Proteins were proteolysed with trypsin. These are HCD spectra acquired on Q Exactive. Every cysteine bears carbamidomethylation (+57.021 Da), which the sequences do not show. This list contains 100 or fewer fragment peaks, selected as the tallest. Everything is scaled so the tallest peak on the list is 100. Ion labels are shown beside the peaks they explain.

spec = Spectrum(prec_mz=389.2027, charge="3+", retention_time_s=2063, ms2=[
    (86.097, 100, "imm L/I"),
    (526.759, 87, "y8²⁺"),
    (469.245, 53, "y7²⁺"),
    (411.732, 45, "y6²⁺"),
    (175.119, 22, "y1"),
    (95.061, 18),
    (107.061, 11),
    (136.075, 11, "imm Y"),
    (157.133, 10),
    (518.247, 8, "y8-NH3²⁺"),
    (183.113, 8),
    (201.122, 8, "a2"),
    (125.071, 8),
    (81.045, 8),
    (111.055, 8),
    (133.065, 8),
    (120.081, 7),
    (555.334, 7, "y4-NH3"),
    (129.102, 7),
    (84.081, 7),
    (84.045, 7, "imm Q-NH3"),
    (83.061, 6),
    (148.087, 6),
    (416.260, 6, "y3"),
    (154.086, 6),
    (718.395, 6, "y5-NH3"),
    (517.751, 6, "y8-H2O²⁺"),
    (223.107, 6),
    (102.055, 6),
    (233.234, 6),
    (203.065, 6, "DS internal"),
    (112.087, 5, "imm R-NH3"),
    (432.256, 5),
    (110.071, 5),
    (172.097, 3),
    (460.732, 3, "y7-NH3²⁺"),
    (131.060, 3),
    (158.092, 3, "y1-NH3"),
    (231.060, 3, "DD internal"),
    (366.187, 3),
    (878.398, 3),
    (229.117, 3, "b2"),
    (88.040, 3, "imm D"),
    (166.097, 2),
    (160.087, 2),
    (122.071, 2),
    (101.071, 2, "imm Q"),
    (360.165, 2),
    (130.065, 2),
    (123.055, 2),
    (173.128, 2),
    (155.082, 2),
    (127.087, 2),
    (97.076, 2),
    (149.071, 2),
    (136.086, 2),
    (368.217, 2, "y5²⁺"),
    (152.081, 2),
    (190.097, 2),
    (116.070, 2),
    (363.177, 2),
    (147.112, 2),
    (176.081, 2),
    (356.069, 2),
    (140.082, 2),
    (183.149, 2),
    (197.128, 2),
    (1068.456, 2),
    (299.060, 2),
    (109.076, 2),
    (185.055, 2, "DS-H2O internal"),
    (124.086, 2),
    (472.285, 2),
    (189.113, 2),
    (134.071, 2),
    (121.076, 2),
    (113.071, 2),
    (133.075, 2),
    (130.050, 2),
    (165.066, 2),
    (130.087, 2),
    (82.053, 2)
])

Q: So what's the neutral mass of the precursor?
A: Computed: 1164.586 Da. Method: (m/z − 1.00728) × 3.

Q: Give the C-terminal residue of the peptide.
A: R = arginine.

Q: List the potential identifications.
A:
  LDDSYRLQR, 0.99

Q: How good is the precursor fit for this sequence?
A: Calculated m/z 389.2035 implies an error of -2.1 ppm.

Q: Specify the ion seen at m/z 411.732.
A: The signal at m/z 411.732 is annotated y6²⁺: the last 6 residues (SYRLQR), charge 2+.